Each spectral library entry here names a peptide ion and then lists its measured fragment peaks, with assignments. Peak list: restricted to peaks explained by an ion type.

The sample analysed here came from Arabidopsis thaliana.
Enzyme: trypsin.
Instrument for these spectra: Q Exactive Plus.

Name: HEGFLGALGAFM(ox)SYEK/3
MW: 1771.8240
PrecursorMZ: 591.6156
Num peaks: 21
129.10 36 y1-H2O
130.09 11 y1-NH3
136.08 35 Imm-Y
147.11 17 y1
258.14 19 y2-H2O
267.11 10 b2
410.68 10 y6^2
443.20 8 a4
471.20 18 b4
526.25 23 y4
641.30 51 b6
673.29 18 y5
712.34 100 b7
756.36 12 y6-CH4SO
820.35 24 y6
827.39 8 y7-CH4SO
882.45 14 b9
884.42 35 y8-CH4SO
891.39 10 y7
948.41 47 y8
953.49 8 b10
Confidence: 99%

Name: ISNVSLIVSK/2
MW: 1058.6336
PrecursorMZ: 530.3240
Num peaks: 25
84.08 11 Imm-K-NH3
86.10 100 Imm-L/I
87.06 13 Imm-N
129.10 23 y1-H2O
130.09 4 y1-NH3
147.11 5 y1
173.13 19 a2
186.12 4 NV-CO internal
201.12 21 b2
202.08 4 SN internal
214.12 3 NV internal
216.13 4 y2-H2O
234.14 7 y2
297.16 3 b3-H2O
314.21 3 SLI internal
315.17 5 b3
333.21 7 y3
429.27 4 y4-NH3
446.30 3 y4
559.38 4 y5
646.42 18 y6
745.48 6 y7
859.52 10 y8
929.53 3 y9-NH3
946.56 15 y9
Confidence: 99%

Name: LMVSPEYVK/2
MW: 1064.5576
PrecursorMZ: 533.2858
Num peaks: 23
84.04 9 Imm-E-H2O
84.08 17 Imm-K-NH3
86.10 100 Imm-L/I
102.06 10 Imm-E
104.05 9 Imm-M
129.10 27 y1-H2O
130.09 5 y1-NH3
136.08 16 Imm-Y
147.11 15 y1
159.11 5 VS-CO internal
187.11 5 VS internal
217.14 100 a2
227.10 8 PE internal
245.13 44 b2
246.18 7 y2
314.13 6 SPE internal
390.16 12 PEY internal
409.24 11 y3
477.20 7 SPEY internal
489.23 6 PEYV internal
635.34 34 y5
722.37 35 y6
821.44 57 y7
Confidence: 99%

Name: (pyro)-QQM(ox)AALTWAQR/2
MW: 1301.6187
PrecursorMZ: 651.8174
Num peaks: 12
159.09 61 Imm-W
175.12 75 y1
212.10 18 a2
240.10 24 b2
374.21 47 y3
387.13 100 b3
458.17 67 b4
465.21 20 b5-CH4SO
529.21 29 b5
661.34 54 y5
774.42 54 y6
845.46 32 y7
Confidence: 99%